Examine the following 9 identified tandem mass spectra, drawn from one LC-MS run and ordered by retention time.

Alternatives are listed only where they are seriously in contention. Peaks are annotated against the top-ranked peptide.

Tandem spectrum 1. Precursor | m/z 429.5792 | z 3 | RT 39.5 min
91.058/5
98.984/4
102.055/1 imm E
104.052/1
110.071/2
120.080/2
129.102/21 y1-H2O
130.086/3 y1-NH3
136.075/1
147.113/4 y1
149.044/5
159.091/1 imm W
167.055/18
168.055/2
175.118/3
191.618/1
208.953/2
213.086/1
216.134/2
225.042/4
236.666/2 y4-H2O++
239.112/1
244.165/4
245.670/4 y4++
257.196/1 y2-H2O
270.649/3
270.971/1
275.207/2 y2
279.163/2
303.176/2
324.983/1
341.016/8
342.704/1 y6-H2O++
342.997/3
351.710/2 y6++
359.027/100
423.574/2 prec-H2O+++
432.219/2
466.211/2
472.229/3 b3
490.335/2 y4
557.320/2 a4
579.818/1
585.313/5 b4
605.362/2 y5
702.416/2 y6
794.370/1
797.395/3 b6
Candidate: WRELPDSKKK 99%
Calculated mass: 1285.7143 Da
Precursor error: +1.2 ppm
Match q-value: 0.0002
Protein: Transcription factor A, mitochondrial (TFAM, Q00059)

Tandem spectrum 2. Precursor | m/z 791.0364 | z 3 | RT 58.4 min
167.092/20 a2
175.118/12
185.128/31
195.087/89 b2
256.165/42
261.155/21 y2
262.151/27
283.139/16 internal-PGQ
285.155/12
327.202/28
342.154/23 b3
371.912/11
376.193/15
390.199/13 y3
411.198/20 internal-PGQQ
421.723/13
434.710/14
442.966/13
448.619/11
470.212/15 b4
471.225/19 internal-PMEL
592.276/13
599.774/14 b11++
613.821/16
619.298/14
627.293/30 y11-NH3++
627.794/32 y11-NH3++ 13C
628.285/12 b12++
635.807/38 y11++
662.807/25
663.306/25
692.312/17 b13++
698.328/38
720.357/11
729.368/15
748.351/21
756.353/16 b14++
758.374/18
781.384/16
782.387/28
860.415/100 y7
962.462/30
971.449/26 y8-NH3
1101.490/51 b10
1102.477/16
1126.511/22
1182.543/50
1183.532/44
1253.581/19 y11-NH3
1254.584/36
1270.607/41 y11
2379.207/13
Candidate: GHFQGKTESEPGQQPMELENK 99%
Calculated mass: 2370.0910 Da
Precursor error: -1.5 ppm
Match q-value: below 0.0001
Protein: FAST kinase domain-containing protein 5, mitochondrial (FASTKD5, Q7L8L6)

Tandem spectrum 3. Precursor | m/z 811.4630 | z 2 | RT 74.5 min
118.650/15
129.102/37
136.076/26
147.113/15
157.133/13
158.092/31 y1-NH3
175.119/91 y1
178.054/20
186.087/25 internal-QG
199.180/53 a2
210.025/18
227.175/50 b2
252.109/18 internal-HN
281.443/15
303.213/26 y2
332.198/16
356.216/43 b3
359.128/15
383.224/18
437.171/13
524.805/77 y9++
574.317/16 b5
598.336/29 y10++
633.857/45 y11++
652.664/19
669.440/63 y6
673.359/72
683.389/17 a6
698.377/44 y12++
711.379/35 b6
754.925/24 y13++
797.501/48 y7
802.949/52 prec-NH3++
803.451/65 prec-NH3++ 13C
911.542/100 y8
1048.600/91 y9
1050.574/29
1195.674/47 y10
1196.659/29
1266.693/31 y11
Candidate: LLEAFHNQGPVIKR 99%
Calculated mass: 1620.9100 Da
Precursor error: +0.9 ppm
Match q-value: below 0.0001
Protein: Small ribosomal subunit protein uS7m (MRPS7, Q9Y2R9)

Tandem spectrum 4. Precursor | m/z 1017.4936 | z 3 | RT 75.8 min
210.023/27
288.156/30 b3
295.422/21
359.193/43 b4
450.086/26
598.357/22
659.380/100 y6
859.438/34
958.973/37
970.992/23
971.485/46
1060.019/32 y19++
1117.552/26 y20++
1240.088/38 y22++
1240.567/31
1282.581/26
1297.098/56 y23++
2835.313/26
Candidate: STVAVNMNDLGSQPHEDREPVDPTTKGR 90%
Calculated mass: 3049.4523 Da
Precursor error: +2.2 ppm
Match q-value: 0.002
Protein: Inositol 1,4,5-trisphosphate-gated calcium channel ITPR3 (ITPR3, Q14573)

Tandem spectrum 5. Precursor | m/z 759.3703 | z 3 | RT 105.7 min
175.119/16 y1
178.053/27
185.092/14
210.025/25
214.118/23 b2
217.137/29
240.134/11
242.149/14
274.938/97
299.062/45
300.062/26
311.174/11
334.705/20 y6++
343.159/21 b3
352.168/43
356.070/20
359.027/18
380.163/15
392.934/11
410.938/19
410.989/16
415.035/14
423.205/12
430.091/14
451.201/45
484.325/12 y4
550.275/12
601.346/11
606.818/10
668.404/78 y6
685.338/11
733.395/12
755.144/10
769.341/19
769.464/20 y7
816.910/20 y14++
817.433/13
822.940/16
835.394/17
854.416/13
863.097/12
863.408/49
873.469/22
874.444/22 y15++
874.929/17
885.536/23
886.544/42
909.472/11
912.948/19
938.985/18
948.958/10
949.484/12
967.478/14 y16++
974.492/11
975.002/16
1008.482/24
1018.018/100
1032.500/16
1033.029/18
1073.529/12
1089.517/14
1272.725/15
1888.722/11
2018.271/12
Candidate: VNEWDSRTEDFQTPSPVLR 90%
Calculated mass: 2275.0869 Da
Precursor error: +0.9 ppm
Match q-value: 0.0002
Protein: Centrosome-associated protein 350 (CEP350, Q5VT06)

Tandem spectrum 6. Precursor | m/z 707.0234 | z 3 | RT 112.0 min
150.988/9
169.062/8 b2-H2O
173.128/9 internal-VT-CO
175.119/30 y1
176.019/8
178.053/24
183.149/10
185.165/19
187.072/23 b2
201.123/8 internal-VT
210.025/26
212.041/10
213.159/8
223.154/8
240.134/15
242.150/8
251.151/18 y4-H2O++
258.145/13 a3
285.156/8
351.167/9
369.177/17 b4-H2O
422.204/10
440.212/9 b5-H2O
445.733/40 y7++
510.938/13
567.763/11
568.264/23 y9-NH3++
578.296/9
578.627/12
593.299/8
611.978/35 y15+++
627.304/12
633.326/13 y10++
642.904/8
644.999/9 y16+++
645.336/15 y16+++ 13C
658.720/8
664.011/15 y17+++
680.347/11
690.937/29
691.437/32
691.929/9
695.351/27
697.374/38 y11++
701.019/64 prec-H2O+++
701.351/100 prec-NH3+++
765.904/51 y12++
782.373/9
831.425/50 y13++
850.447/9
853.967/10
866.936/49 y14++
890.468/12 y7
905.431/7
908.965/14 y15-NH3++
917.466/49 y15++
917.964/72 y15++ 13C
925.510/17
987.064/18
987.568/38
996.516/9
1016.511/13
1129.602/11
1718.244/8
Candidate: EGVTAMHKLFDWANTSRR 99%
Calculated mass: 2118.0429 Da
Precursor error: +2.6 ppm
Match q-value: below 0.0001

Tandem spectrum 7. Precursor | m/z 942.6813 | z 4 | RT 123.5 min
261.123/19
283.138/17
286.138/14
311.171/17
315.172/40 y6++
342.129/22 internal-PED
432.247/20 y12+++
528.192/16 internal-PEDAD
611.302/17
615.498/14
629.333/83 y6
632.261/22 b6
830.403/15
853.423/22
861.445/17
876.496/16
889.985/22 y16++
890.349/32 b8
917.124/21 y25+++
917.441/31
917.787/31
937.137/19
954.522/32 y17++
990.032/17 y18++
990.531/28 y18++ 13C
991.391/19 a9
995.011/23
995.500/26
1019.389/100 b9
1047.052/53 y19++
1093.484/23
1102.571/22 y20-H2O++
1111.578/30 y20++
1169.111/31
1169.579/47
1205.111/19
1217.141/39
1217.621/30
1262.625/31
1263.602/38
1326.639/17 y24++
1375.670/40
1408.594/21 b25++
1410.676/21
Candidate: SRTGDDEEEPEDADENAEEELLRGEPLLPAGTQR 90%
Calculated mass: 3766.7042 Da
Precursor error: -2.1 ppm
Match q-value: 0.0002
Protein: Putative GTP-binding protein 6 (GTPBP6, O43824)

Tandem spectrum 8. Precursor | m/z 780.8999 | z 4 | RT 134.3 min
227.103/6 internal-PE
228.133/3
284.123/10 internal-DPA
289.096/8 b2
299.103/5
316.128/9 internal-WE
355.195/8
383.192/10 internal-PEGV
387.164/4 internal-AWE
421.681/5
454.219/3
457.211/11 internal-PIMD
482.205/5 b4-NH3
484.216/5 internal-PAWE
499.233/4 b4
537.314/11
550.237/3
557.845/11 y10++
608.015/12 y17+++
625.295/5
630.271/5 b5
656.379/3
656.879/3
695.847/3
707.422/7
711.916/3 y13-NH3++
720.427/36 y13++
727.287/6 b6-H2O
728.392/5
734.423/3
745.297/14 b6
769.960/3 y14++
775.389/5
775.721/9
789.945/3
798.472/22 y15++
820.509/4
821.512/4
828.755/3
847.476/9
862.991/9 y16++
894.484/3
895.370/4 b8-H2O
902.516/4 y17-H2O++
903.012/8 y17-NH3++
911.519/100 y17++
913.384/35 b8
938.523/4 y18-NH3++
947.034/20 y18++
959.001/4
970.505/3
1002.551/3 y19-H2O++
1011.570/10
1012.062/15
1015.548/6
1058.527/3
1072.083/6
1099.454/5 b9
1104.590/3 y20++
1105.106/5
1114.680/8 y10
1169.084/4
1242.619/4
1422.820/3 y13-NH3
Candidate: QC[Carbamidomethyl]PIMDPAWEAPEGVPIDAIIFGGRRPK 90%
Calculated mass: 3119.5685 Da
Precursor error: +0.6 ppm
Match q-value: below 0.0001

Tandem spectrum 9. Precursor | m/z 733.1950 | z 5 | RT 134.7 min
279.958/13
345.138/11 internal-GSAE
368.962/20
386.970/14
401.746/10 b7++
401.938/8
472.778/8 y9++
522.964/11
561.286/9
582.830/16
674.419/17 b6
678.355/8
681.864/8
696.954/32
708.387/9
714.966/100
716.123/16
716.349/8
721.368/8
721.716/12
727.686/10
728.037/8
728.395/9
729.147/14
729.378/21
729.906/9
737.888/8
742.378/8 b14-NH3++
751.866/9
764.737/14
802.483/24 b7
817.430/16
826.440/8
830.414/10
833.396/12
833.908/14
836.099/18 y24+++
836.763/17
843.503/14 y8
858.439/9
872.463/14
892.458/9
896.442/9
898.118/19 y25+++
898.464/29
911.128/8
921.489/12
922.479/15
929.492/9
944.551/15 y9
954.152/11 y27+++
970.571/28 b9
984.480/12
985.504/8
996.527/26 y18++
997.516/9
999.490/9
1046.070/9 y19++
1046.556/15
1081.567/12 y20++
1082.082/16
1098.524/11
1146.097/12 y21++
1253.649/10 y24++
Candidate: KYLLGVQPAWGSAEAVDIDRSVAQYTGGIAKLER 90%
Calculated mass: 3660.9264 Da
Precursor error: +3.3 ppm
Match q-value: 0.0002
Protein: Mitochondrial-processing peptidase subunit alpha (PMPCA, Q10713)

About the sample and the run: The study's record names Homo sapiens and Mus musculus. Proteins were digested with trypsin. Mass spectrometer: Q Exactive.